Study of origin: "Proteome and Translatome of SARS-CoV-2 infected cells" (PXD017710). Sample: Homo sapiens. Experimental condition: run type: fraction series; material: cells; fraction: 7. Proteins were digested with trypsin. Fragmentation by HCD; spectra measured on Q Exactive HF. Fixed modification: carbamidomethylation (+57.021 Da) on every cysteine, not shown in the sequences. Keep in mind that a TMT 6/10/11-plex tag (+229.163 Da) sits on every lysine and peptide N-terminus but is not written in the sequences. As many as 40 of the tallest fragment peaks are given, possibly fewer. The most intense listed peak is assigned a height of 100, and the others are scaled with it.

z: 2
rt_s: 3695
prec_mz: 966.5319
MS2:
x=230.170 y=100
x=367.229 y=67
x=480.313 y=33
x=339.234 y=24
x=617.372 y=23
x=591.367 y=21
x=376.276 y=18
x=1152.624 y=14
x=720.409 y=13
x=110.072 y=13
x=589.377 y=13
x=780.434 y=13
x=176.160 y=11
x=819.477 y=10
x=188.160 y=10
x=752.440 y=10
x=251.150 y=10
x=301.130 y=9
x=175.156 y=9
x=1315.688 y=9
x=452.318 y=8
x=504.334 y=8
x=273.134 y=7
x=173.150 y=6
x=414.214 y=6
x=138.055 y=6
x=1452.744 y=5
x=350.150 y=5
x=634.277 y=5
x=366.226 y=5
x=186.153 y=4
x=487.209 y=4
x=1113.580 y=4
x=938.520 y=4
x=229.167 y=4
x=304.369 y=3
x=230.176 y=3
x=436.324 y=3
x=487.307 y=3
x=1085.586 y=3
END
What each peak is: Imm-H = 110.072; tag ion = 230.170; internal LH = 251.150; internal HY-CO = 273.134; internal HY = 301.130; a1 = 339.234; internal YW = 350.150; b1 = 367.229; y1 = 376.276; internal LHY = 414.214; a2 = 452.318; b2 = 480.313; internal HYW = 487.209; y2-NH3 = 487.307; y2 = 504.334; a3 = 589.377; y3 = 591.367; b3 = 617.372; internal HYWF = 634.277; y4 = 720.409; a4 = 752.440; b4 = 780.434; y5 = 819.477; a6 = 1085.586; b6 = 1113.580; y7 = 1152.624; y8 = 1315.688; y9 = 1452.744
Best match: HLHYWFVESQK (secure, 99%)
Formula: C87[13C]8H136N20[15N]2O21
Calculated mass: 1931.0459 Da
Precursor mass error: +1.7 ppm
Matched intensity: 87%
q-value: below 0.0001
Protein: Lysosomal protective protein (CTSA, P10619)
Location: 61-71
Observed mass: 1931.049 Da